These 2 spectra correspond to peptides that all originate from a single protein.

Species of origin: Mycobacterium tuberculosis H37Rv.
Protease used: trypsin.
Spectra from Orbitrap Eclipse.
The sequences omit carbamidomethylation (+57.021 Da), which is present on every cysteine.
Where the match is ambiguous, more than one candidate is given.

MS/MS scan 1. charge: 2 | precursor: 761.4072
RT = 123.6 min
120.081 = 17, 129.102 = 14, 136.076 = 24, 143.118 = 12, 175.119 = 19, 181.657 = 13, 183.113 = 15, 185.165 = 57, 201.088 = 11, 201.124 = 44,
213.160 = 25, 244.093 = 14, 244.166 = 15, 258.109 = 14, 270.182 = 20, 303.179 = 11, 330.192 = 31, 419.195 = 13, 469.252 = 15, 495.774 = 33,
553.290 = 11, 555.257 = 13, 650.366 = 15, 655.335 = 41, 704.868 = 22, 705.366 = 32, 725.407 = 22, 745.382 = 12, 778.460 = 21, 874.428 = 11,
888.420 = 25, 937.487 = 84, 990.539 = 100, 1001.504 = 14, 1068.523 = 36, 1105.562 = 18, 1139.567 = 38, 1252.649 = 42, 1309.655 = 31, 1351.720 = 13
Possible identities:
* IVGFDPDKTFQVR	almost certain
Fragment ions:
175.119	y1
650.366	y5
778.460	y6
990.539	y8
495.774	y8(2+)
1105.562	y9
553.290	y9(2+)
1252.649	y10
1309.655	y11
655.335	y11(2+)
704.868	y12(2+)
213.160	b2
270.182	b3
185.165	a2
419.195	internal-VGFD
120.081	Imm-F
705.366	y12(2+) 13C

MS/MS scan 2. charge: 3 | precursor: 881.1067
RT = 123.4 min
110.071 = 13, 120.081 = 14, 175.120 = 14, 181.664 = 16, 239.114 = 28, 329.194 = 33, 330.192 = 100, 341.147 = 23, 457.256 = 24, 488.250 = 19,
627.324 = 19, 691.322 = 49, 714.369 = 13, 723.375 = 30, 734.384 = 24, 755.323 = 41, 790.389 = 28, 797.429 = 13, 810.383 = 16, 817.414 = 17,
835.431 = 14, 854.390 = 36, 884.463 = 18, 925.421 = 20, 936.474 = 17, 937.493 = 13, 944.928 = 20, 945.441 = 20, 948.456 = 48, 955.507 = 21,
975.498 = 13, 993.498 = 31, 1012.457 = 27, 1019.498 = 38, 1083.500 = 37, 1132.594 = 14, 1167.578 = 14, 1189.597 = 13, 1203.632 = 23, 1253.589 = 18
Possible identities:
* HTPGVEITTGPLGQGLASAVGM(+15.99)AM(+15.99)ASR	almost certain
Fragment ions:
175.120	y1
755.323	y7
854.390	y8
925.421	y9
1012.457	y10
1083.500	y11
1253.589	y13
691.322	y14(2+)
239.114	b2
734.384	b7
835.431	b8
936.474	b9
993.498	b10
1203.632	b12
723.375	b15(2+)
790.389	y8-CH4SO
948.456	y10-CH4SO
1019.498	y11-CH4SO
1189.597	y13-CH4SO
817.414	b8-H2O
975.498	b10-H2O
488.250	b10-H2O(2+)
714.369	b15-H2O(2+)
110.071	Imm-H

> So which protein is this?
Transketolase (tkt, P9WG25).

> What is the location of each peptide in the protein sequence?
HTPGVEITTGPLGQGLASAVGMAMASR (124-150), IVGFDPDKTFQVR (298-310).

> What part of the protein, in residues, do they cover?
They cover 40 of 700 residues (6%).